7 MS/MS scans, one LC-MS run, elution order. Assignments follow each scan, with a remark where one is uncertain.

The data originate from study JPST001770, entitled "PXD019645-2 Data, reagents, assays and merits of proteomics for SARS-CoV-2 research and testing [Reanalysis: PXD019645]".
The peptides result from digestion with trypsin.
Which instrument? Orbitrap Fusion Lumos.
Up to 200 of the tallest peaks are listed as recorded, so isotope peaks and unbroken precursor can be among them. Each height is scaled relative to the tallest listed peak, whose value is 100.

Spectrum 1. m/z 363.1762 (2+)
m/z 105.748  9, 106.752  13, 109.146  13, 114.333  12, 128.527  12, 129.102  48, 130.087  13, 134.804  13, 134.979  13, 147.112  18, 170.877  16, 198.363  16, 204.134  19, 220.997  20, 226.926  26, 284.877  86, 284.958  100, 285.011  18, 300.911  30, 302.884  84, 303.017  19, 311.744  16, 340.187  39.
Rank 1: not identified

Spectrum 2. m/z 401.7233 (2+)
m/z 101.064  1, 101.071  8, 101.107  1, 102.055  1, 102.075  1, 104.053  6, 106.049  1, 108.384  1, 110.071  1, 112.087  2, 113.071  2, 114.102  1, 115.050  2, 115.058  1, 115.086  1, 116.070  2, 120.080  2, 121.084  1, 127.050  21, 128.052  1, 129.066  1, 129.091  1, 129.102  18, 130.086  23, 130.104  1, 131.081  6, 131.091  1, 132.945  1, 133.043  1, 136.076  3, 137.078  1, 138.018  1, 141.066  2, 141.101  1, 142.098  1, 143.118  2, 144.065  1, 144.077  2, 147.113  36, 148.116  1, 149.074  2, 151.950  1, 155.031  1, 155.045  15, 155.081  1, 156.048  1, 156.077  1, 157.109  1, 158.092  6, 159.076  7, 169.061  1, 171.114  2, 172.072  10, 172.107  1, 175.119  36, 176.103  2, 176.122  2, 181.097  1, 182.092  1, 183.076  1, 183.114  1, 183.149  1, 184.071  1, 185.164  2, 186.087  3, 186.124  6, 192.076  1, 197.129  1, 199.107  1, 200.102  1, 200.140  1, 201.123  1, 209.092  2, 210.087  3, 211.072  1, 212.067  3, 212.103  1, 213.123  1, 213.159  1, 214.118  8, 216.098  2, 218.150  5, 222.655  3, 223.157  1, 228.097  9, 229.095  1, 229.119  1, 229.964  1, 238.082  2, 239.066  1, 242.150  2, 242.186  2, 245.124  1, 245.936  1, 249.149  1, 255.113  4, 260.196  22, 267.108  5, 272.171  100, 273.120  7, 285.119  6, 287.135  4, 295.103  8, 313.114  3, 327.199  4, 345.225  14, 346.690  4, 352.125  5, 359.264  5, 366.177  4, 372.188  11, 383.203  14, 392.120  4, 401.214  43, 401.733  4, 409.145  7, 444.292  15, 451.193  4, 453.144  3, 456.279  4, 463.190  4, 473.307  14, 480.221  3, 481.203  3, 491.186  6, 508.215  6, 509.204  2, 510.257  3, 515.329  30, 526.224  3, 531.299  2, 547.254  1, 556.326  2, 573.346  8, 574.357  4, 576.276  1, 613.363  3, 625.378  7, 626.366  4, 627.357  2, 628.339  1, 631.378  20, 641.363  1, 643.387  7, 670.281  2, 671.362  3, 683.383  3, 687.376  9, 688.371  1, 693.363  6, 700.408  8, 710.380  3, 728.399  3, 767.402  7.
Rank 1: GNGTNVIK
Confidence: 95%
Peak identities: y1+ at 147.11; y1-NH3+ at 130.09; y2+ at 260.20; y6+ at 631.38; y1-H2O+ at 129.10; b2-NH3+ at 155.05; y4+ at 473.31; int. GTNV at 372.19; b2+ at 172.07; int. NGT at 273.12; y3+ at 359.26; y4-NH3+ at 456.28; y5+ at 574.36; y7-NH3+ at 728.40; b6-NH3+ at 526.22; y6-H2O+ at 613.36; b4-NH3+ at 313.11; b3-NH3+ at 212.07; a2+ at 144.08; y2-H2O+ at 242.19; y1+ 13C at 148.12; y1-H2O+ 13C at 130.10; b3+ at 229.10; y1-NH3+ 13C at 131.09; immonium K at 101.11; b2-NH3+ 13C at 156.05

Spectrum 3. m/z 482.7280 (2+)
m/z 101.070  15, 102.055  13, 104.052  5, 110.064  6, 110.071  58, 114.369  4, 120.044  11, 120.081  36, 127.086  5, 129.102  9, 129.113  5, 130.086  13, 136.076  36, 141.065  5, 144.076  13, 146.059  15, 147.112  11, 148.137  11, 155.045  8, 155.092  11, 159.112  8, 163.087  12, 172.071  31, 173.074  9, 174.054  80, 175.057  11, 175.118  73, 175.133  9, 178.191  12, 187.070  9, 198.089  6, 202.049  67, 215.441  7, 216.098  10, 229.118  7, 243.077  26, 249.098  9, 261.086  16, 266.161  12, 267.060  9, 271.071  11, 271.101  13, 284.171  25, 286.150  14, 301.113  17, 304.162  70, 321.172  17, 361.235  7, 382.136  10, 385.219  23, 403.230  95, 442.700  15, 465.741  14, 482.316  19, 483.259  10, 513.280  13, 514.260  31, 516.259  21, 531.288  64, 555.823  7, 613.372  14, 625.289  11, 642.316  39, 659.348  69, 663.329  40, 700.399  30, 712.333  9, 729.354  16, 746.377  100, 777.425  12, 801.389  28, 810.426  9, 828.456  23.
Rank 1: no confident match

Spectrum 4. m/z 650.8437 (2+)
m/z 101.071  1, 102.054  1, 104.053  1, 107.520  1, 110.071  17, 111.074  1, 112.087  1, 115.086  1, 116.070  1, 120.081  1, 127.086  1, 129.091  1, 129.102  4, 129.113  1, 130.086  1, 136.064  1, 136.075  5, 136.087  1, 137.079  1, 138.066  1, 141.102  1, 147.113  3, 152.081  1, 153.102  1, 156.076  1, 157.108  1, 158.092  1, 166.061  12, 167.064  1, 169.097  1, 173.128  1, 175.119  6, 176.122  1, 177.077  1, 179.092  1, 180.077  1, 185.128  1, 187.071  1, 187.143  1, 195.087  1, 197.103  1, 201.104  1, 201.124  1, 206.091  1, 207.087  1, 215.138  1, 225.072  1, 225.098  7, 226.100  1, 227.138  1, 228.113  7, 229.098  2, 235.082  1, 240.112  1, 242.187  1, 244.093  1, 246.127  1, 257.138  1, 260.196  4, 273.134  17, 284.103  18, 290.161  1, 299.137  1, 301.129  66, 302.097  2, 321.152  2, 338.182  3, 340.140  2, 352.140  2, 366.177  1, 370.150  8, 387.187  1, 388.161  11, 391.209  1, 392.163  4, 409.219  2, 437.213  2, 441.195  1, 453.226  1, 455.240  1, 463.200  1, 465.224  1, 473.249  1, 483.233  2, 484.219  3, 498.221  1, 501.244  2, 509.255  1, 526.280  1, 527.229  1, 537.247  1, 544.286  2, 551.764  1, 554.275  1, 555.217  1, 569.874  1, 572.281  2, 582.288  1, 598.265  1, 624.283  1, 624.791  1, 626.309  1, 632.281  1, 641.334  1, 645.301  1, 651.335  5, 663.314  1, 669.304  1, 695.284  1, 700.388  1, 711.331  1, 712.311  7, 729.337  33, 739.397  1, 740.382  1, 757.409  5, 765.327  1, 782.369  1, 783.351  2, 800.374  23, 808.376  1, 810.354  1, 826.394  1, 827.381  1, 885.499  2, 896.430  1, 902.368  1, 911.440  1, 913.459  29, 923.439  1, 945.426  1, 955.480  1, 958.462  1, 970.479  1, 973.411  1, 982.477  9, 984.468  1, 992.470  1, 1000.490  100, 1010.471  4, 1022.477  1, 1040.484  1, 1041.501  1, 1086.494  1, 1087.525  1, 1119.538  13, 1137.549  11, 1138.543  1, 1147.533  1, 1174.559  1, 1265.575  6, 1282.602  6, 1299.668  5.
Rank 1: no peptide assigned

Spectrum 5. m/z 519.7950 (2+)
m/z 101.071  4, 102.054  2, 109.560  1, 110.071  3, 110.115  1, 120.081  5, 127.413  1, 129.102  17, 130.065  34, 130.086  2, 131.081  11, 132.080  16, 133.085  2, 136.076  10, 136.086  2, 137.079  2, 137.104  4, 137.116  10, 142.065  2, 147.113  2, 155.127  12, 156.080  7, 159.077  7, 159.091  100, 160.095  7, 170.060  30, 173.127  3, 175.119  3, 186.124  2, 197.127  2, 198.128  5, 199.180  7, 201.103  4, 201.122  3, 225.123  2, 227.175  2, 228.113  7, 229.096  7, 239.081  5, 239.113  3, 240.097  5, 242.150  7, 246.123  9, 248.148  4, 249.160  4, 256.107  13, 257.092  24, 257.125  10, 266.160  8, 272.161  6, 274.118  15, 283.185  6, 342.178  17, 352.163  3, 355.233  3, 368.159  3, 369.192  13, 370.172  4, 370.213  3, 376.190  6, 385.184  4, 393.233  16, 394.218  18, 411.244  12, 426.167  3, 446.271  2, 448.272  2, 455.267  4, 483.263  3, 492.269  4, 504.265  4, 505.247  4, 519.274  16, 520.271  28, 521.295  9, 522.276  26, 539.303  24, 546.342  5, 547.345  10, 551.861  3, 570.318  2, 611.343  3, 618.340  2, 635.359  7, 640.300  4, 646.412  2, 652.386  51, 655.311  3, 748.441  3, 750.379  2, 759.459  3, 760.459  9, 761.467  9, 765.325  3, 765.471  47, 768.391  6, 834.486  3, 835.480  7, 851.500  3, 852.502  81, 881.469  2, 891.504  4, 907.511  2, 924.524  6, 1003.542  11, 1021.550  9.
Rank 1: no peptide assigned

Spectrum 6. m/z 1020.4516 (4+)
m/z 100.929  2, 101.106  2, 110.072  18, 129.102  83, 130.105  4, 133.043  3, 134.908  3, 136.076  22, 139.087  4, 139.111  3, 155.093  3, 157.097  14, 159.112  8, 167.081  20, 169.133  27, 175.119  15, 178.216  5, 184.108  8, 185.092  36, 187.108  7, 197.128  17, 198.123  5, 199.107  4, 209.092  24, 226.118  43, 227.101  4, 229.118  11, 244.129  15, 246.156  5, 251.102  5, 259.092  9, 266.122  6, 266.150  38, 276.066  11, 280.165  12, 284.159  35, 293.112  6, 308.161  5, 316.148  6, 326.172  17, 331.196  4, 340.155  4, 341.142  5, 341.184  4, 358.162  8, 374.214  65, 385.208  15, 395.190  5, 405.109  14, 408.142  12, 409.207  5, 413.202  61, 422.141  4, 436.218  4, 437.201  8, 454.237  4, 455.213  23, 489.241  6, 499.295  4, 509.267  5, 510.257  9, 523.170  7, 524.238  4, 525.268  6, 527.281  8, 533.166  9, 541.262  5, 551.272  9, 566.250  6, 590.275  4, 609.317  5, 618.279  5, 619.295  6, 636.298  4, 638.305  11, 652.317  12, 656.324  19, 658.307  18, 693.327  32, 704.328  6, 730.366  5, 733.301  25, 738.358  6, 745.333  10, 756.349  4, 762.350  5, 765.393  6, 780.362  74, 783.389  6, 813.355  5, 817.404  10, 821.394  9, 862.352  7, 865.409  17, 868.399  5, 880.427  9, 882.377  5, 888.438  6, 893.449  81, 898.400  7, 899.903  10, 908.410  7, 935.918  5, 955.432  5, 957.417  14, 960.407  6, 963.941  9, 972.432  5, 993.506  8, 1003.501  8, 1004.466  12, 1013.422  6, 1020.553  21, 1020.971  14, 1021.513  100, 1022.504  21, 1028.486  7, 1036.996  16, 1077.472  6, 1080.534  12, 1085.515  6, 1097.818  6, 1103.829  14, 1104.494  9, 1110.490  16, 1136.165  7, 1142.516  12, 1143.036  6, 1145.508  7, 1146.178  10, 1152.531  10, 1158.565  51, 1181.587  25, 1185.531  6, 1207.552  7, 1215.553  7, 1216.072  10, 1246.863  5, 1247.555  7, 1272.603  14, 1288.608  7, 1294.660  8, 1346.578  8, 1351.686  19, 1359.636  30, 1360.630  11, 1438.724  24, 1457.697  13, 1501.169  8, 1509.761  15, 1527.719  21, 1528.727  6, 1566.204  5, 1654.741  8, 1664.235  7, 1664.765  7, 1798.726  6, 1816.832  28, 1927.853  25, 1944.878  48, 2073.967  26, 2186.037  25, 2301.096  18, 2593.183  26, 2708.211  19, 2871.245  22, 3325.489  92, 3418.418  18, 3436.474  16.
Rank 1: not identified

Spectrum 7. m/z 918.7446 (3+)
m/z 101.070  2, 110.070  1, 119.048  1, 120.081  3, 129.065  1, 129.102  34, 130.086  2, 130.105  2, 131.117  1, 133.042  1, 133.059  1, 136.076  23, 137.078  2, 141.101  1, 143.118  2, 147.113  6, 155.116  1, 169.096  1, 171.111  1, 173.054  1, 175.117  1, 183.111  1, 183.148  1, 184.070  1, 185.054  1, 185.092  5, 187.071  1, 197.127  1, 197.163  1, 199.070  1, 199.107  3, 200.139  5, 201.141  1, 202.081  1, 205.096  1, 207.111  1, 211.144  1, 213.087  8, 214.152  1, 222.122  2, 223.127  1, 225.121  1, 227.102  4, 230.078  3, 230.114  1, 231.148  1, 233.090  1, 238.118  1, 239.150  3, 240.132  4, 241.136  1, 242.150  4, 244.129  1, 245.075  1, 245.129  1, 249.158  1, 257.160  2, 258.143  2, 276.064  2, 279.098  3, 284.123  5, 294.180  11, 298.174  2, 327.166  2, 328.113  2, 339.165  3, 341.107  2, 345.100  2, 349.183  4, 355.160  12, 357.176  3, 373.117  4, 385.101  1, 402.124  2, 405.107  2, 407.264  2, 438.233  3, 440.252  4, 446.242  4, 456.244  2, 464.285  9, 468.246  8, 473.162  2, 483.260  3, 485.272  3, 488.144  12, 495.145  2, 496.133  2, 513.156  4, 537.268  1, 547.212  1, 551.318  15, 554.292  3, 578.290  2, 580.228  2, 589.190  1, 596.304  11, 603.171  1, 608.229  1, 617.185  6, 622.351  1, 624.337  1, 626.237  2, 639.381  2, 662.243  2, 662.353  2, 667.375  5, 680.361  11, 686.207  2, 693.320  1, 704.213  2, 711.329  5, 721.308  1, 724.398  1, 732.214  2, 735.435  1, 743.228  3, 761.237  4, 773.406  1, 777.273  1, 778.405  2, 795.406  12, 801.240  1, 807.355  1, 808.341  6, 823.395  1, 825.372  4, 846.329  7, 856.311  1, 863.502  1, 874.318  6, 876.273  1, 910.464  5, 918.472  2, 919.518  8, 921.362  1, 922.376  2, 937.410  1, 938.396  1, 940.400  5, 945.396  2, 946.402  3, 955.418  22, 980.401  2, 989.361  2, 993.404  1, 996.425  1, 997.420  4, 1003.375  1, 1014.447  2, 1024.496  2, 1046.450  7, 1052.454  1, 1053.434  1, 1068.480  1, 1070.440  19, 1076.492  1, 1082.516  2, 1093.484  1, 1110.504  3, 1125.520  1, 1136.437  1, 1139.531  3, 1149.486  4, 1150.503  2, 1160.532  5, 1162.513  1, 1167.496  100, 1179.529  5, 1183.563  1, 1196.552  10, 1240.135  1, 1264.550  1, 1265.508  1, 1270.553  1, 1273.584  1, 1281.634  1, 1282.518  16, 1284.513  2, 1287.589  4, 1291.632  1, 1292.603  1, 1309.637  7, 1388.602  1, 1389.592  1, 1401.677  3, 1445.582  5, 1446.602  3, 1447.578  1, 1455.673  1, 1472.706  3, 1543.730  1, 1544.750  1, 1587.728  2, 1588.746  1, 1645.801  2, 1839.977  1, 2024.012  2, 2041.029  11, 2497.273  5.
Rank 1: no peptide assigned